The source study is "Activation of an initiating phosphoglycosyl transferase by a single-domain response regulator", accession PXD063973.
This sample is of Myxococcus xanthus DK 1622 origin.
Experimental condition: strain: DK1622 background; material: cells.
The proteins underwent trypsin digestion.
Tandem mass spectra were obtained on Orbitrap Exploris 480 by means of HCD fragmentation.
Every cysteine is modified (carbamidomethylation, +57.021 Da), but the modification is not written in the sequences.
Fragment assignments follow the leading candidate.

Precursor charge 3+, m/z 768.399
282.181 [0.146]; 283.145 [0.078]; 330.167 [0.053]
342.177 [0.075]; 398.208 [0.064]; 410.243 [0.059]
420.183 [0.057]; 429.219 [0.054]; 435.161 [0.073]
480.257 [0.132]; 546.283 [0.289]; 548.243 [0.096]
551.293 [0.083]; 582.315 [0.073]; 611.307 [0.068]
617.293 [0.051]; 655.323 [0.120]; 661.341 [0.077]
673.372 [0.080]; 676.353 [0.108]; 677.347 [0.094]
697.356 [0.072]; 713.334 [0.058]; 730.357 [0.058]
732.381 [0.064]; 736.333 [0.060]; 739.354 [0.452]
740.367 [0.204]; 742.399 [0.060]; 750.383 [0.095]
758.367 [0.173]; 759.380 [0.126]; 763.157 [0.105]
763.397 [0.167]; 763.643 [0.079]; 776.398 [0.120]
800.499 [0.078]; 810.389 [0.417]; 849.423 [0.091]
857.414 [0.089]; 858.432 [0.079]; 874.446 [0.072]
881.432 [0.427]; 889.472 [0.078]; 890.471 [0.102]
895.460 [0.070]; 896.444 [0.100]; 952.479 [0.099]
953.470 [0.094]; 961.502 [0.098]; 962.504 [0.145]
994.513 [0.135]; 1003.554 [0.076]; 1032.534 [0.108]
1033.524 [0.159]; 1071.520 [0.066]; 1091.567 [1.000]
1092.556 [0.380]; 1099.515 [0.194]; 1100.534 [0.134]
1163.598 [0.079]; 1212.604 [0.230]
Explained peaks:
* 480.257 = y4
* 551.293 = y5
* 739.354 = y7
* 810.389 = y8
* 881.432 = y9
* 994.513 = y10
* 1091.567 = y11
* 546.283 = y11^2
* 857.414 = b8
* 1099.515 = b11
* 1212.604 = b12
* 283.145 = a2
* 1071.520 = a11
* 282.181 = int(PLA)
* 342.177 = int(VGGQ)
Assignment: FYGGYGIVGGQIPLAAGMAFASR (0.90)
Chemical formula: C107H159N27O28S
Calculated mass: 2302.1569 Da
Share of listed intensity explained: 45%
Cleavages seen: 9 of 22
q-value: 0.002
From protein: Pyruvate dehydrogenase E1 component subunit alpha (pdhA, Q1D8Y8)
Location: 127-149
Protein's organism: Myxococcus xanthus
Order taken from the database: F1-V8, G9-Q11, G17-M18, F20-R23